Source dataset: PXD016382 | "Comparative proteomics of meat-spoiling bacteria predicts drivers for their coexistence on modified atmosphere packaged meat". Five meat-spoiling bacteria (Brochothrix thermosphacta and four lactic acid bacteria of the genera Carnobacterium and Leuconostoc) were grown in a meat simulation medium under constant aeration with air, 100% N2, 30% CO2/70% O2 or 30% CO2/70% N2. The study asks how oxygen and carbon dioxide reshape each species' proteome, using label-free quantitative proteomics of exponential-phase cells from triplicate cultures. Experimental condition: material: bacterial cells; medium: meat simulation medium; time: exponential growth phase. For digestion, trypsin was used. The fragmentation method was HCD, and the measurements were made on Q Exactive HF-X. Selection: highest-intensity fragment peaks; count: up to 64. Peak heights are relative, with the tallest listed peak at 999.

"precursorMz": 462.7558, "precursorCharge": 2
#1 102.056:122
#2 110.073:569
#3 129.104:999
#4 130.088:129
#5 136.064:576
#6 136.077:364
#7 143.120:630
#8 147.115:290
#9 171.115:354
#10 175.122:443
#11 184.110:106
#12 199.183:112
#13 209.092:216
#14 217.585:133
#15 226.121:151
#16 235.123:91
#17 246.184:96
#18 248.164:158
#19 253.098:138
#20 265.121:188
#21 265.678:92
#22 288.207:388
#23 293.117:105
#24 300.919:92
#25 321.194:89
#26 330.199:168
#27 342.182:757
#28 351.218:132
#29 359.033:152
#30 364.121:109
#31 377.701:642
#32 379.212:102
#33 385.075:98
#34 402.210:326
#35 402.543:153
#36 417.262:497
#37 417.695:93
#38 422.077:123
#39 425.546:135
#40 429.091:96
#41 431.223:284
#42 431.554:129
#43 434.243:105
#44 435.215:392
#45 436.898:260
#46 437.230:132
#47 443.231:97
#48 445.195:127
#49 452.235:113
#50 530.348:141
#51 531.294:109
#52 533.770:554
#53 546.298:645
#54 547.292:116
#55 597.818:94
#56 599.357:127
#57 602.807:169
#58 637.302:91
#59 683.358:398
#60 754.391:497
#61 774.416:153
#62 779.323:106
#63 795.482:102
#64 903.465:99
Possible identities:
* GLAHEEIR (secure)
Modifications: none; Calculated monoisotopic mass: 923.4825 Da; Share of listed intensity explained: 39%; Bond coverage: 6 of 7
Peaks accounted for: 102.056 = E immonium, 110.073 = H immonium, 143.120 = a2, 171.115 = b2, 175.122 = y1, 288.207 = y2, 342.182 = y5++, 351.218 = a4, 377.701 = y6++, 379.212 = b4, 434.243 = y7++, 546.298 = y4, 637.302 = b6, 683.358 = y5, 754.391 = y6